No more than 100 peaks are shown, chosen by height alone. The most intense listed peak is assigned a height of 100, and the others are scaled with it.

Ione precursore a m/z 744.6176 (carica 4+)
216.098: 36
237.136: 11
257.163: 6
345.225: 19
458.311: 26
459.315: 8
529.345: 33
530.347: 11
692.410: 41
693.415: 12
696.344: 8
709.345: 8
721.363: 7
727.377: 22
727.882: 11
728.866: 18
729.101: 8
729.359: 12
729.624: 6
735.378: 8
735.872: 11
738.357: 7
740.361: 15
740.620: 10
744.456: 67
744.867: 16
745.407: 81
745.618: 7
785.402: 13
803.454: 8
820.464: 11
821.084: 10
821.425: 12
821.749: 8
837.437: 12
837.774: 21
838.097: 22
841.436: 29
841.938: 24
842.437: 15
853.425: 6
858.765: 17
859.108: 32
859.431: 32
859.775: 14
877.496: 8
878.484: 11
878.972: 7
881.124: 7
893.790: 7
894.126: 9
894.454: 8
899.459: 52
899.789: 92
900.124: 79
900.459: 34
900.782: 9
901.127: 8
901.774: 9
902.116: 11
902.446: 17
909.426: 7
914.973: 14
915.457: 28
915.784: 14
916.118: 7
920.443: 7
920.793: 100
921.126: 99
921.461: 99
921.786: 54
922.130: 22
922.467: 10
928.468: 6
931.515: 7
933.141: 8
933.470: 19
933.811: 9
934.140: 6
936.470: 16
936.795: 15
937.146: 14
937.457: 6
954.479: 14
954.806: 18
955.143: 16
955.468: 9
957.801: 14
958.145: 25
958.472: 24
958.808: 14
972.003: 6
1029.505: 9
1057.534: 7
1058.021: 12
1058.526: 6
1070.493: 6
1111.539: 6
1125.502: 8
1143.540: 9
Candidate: NTGEIRTM[Oxidation]NNFLDREQYGQYALAVR
Match probability: 0.99
Not ruled out: none
Modifications: oxidation on M8 | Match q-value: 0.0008 | Organism: Homo sapiens | Residues the ladder does not order: R6-N9, L12-D13, R14-Y17, A23-R25
Identified fragments:
y3: 345.23
y4: 458.31
y5: 529.35
y6: 692.41
y7: 820.46
y8: 877.50
y12++: 727.38
y14++: 841.44
y15++: 914.97
y16++: 972.00
y20+++: 821.08
y21+++: 858.77
y22+++: 901.77
y23+++: 920.79
y24+++: 954.48
b2: 216.10
y2-NH3: 257.16
y7-NH3: 803.45
precursor-NH3++++: 740.36
y4 13C: 459.32
y5 13C: 530.35
y6 13C: 693.42
y12++ 13C: 727.88
y20+++ 13C: 821.43
y14++ 13C: 841.94
y14++ 13C2: 842.44
y22+++ 13C: 902.12
y22+++ 13C2: 902.45
y23+++ 13C: 921.13
y23+++ 13C2: 921.46
y24+++ 13C: 954.81
y24+++ 13C2: 955.14

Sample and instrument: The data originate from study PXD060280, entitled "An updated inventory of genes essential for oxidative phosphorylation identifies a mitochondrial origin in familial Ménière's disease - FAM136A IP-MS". Species: Homo sapiens. The study builds an inventory of genes needed for oxidative phosphorylation and focuses on FAM136A, a gene linked to familial Ménière's disease, which supports inter-membrane space protein homeostasis. This dataset is an immunoprecipitation-mass spectrometry experiment in K562 cells that compares FAM136A pull-downs with GFP control pull-downs to find FAM136A interactors. Protein digestion was performed with trypsin. Measured on Orbitrap Exploris 480 (HCD).